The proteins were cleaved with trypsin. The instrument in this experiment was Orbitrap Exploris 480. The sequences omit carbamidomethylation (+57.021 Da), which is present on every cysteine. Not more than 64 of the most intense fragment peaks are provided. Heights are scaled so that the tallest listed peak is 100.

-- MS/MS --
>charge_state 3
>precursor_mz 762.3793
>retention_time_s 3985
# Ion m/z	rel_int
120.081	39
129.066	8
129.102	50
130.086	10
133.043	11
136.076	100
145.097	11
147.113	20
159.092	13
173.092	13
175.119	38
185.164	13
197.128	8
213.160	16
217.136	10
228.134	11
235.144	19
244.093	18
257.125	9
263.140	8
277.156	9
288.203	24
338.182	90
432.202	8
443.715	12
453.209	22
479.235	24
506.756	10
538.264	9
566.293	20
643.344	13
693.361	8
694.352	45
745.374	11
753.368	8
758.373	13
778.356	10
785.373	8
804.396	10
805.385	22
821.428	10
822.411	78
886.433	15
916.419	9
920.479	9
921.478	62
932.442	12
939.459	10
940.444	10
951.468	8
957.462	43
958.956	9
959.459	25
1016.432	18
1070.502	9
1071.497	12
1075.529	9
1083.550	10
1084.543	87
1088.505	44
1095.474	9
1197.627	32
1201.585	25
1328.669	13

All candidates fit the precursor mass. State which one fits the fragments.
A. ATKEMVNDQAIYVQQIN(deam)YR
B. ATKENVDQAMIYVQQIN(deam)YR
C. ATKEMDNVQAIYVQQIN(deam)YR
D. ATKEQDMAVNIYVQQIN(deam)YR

Answer B: ATKENVDQAMIYVQQIN(deam)YR. b and y ion matches: 12 for A, 19 for B, 12 for C and 12 for D.

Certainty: near certain
Labelled peaks:
immonium Y: 136.076
a2: 145.097
b2: 173.092
y1: 175.119
VQ internal: 228.134
YV-CO internal: 235.144
EN internal: 244.093
QQ internal: 257.125
YV internal: 263.140
IY internal: 277.156
y2: 338.182
b8(2+): 443.715
y3: 453.209
b9(2+): 479.235
y4: 566.293
b6: 643.344
y5: 694.352
b7: 758.373
y6-NH3: 805.385
y6: 822.411
b8: 886.433
y7: 921.478
b9-H2O: 939.459
b9-NH3: 940.444
b9: 957.462
b10-H2O: 1070.502
b10-H2O M+1: 1071.497
y8: 1084.543
b10: 1088.505
y9: 1197.627
b11: 1201.585
y10: 1328.669